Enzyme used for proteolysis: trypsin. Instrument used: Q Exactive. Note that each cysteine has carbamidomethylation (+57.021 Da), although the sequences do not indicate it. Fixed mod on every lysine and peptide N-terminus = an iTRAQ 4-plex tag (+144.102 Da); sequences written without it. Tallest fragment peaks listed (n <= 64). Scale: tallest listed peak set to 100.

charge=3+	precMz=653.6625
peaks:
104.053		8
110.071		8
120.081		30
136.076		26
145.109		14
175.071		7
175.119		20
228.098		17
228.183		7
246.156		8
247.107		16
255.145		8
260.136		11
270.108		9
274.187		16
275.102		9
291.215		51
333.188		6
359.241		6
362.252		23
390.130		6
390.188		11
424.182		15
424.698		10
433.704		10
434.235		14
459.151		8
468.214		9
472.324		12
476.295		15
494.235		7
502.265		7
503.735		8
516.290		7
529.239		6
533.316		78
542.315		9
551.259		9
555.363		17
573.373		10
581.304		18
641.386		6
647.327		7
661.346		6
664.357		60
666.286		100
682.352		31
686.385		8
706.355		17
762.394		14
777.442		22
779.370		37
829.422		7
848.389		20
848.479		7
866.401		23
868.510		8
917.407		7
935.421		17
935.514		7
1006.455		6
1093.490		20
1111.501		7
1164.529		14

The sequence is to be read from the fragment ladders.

Taking the precursor at m/z 653.6625 with its charge of 3+, we get a neutral mass of 1957.966 Da.

y ladder (C-terminus first), start = water + proton (19.018):
y1 291.215: +272.197 = K(+144.10)
y2 362.252: +71.037 = A
y3 476.295: +114.043 = N
y4 533.316: +57.021 = G
y5 664.357: +131.041 = M
y6 777.442: +113.085 = L/I
y7 848.479: +71.037 = A
y8 935.514: +87.035 = S
Last y -> MH+ (whole peptide): 1023.46 = a gap, left open

b ladder (N-terminus first), start = proton (1.007):
b1 260.136: +259.129 = D with the terminal +144.10
b3 494.235: +234.099 = perhaps A + Y, or F + S, or H + P (order unknown)
b4 551.259: +57.024 = G
b5 666.286: +115.027 = D
b6 779.370: +113.084 = L/I
b7 866.401: +87.031 = S
b ion 1111.501: +245.100 = perhaps M + N (order unknown)

The complement of y 935.514 lies 158.07 from b 866.401: perhaps A + S, or G + T (order unknown)

From these steps alone: D<234.099>GDLS<158.07>SALMGNAK. Read L as L or I.

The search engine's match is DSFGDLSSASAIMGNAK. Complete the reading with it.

SF weighs 234.100, for the gap of 234.099.
SA weighs 158.069, for the gap of 158.07.
Whole peptide: calculated 1957.966 Da, measured 1957.966.

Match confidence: 99%
Identified fragments: 666.286 -> b5 | 533.316 -> y4 | 664.357 -> y5 | 291.215 -> y1 | 779.370 -> b6 | 120.081 -> immonium F | 866.401 -> b7 | 362.252 -> y2 | 777.442 -> y6 | 848.389 -> b7-H2O | 1093.490 -> b10-H2O | 935.421 -> b8-H2O | 274.187 -> y1-NH3 | 476.295 -> y3 | 145.109 -> intact tag | 1164.529 -> b11-H2O | 260.136 -> b1 | 551.259 -> b4 | 104.053 -> immonium M | 1111.501 -> b10 | 494.235 -> b3 | 175.071 -> internal-SS | 848.479 -> y7 | 935.514 -> y8 | 516.290 -> y4-NH3 | 647.327 -> y5-NH3 | 1006.455 -> b9-H2O